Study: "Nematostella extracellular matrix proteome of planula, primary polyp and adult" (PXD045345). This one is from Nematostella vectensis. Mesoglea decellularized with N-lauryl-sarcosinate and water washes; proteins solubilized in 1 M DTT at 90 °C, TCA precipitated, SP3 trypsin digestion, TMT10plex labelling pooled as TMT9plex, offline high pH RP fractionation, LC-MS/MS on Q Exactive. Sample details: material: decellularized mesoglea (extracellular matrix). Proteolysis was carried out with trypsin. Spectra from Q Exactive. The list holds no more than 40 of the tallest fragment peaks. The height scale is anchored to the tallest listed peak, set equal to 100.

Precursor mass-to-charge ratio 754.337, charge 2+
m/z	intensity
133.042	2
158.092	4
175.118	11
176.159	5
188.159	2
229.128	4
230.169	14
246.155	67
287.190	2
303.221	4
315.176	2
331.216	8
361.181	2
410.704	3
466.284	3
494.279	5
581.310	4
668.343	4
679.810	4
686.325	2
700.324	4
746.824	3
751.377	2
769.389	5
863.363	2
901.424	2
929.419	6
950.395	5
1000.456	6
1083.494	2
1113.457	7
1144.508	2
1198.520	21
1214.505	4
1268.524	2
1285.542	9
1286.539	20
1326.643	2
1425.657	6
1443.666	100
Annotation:
* 175.12 = y(1) +R
* 246.16 = y(2) +A
* 361.18 = y(3) +D
* 331.22 = b(1) +(+229.16)-T
* 494.28 = b(2) +Y
* 581.31 = b(3) +S
* 668.34 = b(4) +S
* 769.39 = b(5) +T
* 929.42 = b(6) +C(+57.02)
* 1000.46 = b(7) +A
* 158.09 = y(1)-NH3
* 229.13 = y(2)-NH3
* 863.36 = y(8)-CH4SO
* 950.40 = y(9)-CH4SO
* 1113.46 = y(10)-CH4SO
* 751.38 = b(5)-H2O
* 1083.49 = b(8)-CH4SO
* 1198.52 = b(9)-CH4SO
* 303.22 = a(1)
* 466.28 = a(2)
* 901.42 = a(6)
* 133.04 = imm C(cam)
* 230.17 = whole tag
Best match: (+229.16)-TYSSTC(+57.02)AM(+15.99)DAR
Assignment confidence: 99%
PTMs: a TMT 6/10/11-plex tag on the N-terminus, carbamidomethylation on C6 and oxidation on M8
Molecular formula: C57[13C]4H99N16[15N]O23S2
Bond coverage: 10 of 10
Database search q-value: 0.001
From protein: Kazal-like domain-containing protein (NEMVEDRAFT_v1g56333, A7S7E4)
Protein positions: 128-138
Taxon: Nematostella vectensis
Precursor neutral mass: 1506.659 Da
Order not shown by the fragments: none